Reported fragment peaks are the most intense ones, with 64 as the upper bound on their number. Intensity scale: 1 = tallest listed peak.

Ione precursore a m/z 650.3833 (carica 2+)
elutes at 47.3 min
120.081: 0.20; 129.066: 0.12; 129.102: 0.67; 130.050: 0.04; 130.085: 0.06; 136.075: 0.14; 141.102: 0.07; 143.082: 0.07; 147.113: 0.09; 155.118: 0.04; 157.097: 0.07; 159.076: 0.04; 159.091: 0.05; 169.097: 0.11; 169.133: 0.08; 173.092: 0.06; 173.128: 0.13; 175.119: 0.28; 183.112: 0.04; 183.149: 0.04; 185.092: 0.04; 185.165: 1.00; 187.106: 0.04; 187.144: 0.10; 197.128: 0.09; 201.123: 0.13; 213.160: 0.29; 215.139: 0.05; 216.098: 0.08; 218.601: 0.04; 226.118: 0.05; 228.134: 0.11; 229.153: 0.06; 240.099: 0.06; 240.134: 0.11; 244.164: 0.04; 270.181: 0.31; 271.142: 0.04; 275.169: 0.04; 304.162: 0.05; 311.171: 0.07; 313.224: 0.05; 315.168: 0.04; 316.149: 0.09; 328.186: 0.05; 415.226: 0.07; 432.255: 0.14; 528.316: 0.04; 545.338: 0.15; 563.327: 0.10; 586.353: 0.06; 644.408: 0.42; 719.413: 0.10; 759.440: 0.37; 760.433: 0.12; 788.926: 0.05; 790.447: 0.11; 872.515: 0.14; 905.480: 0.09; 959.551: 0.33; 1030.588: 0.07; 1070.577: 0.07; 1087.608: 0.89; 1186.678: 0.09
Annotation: 175.119: y1+; 304.162: y2+; 432.255: y3+; 545.338: y4+; 644.408: y5+; 759.440: y6+; 872.515: y7+; 959.551: y8+; 1030.588: y9+; 1087.608: y10+; 1186.678: y11+; 213.160: b2+; 270.181: b3+; 563.327: b11++; 415.226: y3-NH3+; 528.316: y4-NH3+; 1070.577: y10-NH3+; 185.165: a2+; 129.066: internal-GA; 129.102: internal-VG-CO; 157.097: internal-VG; 159.076: internal-AS; 173.128: internal-SL-CO; 183.112: internal-SL-H2O; 201.123: internal-SL; 216.098: internal-GAS; 228.134: internal-VGA; 315.168: internal-VGAS; 316.149: internal-SLD; 328.186: internal-LDV
Hits:
- IVGASLDVIKER 99%
Modified residues: none
Calculated monoisotopic mass: 1298.7558 Da
Share of listed intensity explained: 72%
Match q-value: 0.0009
Cleavage: one end was not made by the enzyme
Order not fixed by the main ion series: none

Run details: The sample: material: conidial surface peptides (trypsin shaving); medium: potato dextrose agar. Protease used: trypsin. Recorded on Q Exactive HF.